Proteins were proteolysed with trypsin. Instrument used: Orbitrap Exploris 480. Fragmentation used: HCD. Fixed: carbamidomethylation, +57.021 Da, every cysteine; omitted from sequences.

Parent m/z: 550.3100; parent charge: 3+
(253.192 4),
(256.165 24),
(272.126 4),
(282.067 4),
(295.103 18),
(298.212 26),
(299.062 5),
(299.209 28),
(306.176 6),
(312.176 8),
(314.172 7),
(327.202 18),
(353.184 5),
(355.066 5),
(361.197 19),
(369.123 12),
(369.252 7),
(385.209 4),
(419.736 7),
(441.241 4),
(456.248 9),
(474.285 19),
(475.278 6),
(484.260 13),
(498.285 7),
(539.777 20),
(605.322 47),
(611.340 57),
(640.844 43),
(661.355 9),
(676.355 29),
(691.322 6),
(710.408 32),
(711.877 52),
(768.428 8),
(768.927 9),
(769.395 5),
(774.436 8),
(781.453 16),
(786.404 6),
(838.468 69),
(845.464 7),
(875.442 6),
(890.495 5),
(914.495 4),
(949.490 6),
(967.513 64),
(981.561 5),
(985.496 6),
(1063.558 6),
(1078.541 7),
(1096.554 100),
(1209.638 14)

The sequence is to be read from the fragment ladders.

Precursor at m/z 550.3100 and 3+, hence neutral mass 1647.908 Da.

y-ion ladder, read starting at the C-terminus, from H2O plus a proton (19.018):
y2 361.197: +342.179 = perhaps R + W (order unknown)
y3 474.285: +113.088 = L/I
y4 611.340: +137.055 = H
y5 710.408: +99.068 = V
y6 781.453: +71.045 = A
y7 838.468: +57.015 = G
y8 967.513: +129.045 = E
y9 1096.554: +129.041 = E
y10 1209.638: +113.084 = L/I
Interval from the last y ion to the full peptide (MH+): 439.28 = an unassigned stretch

b series read N-terminus first; origin at a proton (1.007):
b 298.212: +297.205 = an unassigned stretch
b 369.252: +71.040 = A

Across the two ladders, b 369.252 to the complement of y 1209.638: 71.03 = A

These singly charged ions give only part of the sequence: <297.205>AALEEGAVHL<342.179>. I and L are not distinguished.

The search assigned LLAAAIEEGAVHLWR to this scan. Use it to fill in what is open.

The gap of 297.205 is LLA, calculated 297.205.
The gap of 342.179 is WR, calculated 342.180.
The whole peptide comes to 1647.910 Da, against 1647.908 measured.

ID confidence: high
Peak annotations:
1096.55 y9
838.47 y7
967.51 y8
611.34 y4
711.88 y13(2+)
605.32 y10(2+)
640.84 y11(2+)
710.41 y5
676.36 y12(2+)
298.21 b3
256.17 int(LAA)
539.78 y9-H2O(2+)
474.29 y3
361.20 y2
327.20 int(LAAA)
781.45 y6
1209.64 y10
484.26 y8(2+)
768.93 y14(2+) iso1
768.43 y14(2+)
419.74 y7(2+)
369.25 b4
1078.54 y9-H2O
314.17 int(AIE)
949.49 y8-H2O
306.18 y4(2+)
385.21 int(AAIE)